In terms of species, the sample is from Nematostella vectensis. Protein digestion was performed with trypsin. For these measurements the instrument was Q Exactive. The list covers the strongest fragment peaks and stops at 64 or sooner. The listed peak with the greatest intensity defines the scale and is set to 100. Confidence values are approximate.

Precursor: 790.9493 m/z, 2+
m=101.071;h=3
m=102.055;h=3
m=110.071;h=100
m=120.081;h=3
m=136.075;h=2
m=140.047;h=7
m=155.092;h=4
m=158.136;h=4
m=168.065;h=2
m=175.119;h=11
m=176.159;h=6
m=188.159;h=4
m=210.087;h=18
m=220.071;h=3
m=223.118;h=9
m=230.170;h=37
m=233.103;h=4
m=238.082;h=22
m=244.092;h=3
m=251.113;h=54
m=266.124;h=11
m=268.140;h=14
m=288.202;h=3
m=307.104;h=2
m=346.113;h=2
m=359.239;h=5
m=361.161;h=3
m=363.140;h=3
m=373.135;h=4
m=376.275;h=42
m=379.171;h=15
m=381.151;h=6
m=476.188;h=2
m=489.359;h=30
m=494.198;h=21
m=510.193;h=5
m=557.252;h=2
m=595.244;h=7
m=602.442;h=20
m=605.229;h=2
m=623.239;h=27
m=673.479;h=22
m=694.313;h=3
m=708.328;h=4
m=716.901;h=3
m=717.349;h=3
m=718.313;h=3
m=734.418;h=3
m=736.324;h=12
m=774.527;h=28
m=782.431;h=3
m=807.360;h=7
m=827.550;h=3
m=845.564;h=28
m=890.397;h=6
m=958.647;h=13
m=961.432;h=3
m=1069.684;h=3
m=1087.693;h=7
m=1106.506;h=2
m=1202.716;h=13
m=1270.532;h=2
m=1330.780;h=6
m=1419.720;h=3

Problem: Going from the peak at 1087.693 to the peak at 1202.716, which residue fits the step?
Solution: The gap amounts to 115.023; the matching residue is aspartate (D) at residue mass 115.027.

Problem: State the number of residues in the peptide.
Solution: The peptide has 12 residues.

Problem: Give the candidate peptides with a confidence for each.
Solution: [+42.0106]-AHQDELATAILK[+229.1629] - 0.99

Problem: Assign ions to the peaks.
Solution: y1 = 376.275, y2 = 489.359, y3 = 602.442, y4 = 673.479, y5 = 774.527, y6 = 845.564, y7 = 958.647, y8 = 1087.693, y9 = 1202.716, y10 = 1330.780, y11++ = 734.418, b2 = 251.113, b3 = 379.171, b4 = 494.198, b5 = 623.239, b6 = 736.324, b7 = 807.360, y6-H2O = 827.550, y8-H2O = 1069.684, b2-H2O = 233.103, b3-H2O = 361.161, b4-H2O = 476.188, b5-H2O = 605.229, b6-H2O = 718.313, b8-H2O = 890.397, b9-H2O = 961.432, a2 = 223.118, a5 = 595.244, a6 = 708.328, precursor-NH3++ = 782.431, internal-QD = 244.092, internal-HQ = 266.124, internal-QDE = 373.135, internal-HQD = 381.151, internal-HQDE = 510.193, Imm-Q = 101.071, Imm-E = 102.055, Imm-H = 110.071, whole tag = 230.170

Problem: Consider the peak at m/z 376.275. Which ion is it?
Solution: That's y1 at m/z 376.275, in other words the last residue (K), charge 1+.

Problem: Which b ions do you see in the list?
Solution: b2, b3, b4, b5, b6 and b7.